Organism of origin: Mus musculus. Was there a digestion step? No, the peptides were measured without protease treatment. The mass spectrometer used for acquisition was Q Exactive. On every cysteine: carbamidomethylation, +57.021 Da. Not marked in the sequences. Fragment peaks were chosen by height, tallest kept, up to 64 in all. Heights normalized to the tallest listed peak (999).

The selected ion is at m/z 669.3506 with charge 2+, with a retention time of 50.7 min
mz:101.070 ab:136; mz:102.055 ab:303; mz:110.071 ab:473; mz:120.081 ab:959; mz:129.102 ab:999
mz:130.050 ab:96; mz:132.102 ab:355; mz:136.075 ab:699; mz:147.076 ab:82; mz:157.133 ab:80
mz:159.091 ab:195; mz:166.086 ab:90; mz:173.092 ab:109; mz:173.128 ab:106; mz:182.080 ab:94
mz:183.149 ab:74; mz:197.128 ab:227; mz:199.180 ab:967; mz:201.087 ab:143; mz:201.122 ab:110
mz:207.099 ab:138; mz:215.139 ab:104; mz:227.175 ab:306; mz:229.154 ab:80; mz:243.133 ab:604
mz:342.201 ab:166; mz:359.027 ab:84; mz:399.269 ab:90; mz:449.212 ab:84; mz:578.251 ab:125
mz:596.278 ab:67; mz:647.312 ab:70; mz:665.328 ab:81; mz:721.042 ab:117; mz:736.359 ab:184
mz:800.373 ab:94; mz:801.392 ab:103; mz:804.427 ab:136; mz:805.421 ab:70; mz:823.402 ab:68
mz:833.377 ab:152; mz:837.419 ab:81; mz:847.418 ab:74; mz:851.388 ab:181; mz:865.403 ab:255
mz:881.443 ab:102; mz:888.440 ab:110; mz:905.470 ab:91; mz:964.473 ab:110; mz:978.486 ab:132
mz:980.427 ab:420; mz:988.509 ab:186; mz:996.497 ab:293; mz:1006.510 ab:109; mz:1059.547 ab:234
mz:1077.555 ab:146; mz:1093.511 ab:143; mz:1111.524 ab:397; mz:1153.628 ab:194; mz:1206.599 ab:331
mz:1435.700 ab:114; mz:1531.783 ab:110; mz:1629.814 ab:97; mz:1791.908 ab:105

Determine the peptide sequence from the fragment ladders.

A precursor at m/z 669.3506 with charge 2+ means a neutral mass of 1336.687 Da.

y series, C-terminal residue first, counted from water plus a proton (19.018):
y1 132.102: +113.084 = L/I
y? 800.373: +668.271 = an unresolved gap
y? 996.497: +196.124 = tentatively P + V, order unknown
y? 1111.524: +115.027 = D
Mass difference, last y ion to MH+: 226.17 = tentatively L/I + L/I

b ladder, starting at 1.007 for a proton, read from the N-terminus:
b2 227.175: +226.168 = tentatively L/I + L/I
b3 342.201: +115.026 = D
b? 804.427: +462.226 = an unresolved gap
b? 905.470: +101.043 = T
b? 1006.510: +101.040 = T
b? 1077.555: +71.045 = A
b? 1206.599: +129.044 = E
From the final b ion to the whole peptide (MH+ minus water): 113.08 = L/I

Between the cleavages of b 804.427 and y 800.373, by the precursor mass: 266.10 = tentatively E + H, order unknown

Result: [226.168 Da]D[196.124 Da][266.10 Da]TTAEL, incomplete where a mass is shown. I and L are not distinguished.

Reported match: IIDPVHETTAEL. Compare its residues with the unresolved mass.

II accounts for the 226.168 gap (calc. 226.168).
PV accounts for the 196.124 gap (calc. 196.121).
HE accounts for the 266.10 gap (calc. 266.102).
The peptide's calculated mass is 1336.687 Da.

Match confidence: almost certain
Peak labels: Imm-E = 102.06, Imm-H = 110.07, y1 = 132.10, a2 = 199.18, b2 = 227.18, y2-H2O = 243.13, b3 = 342.20, int DPVH = 449.21, int PVHETT = 665.33, y7 = 800.37, b7 = 804.43, b8 = 905.47, y9-H2O = 978.49, b9-H2O = 988.51, y9 = 996.50, b9 = 1006.51, b10-H2O = 1059.55, b10 = 1077.56, y10-H2O = 1093.51, y10 = 1111.52, b11 = 1206.60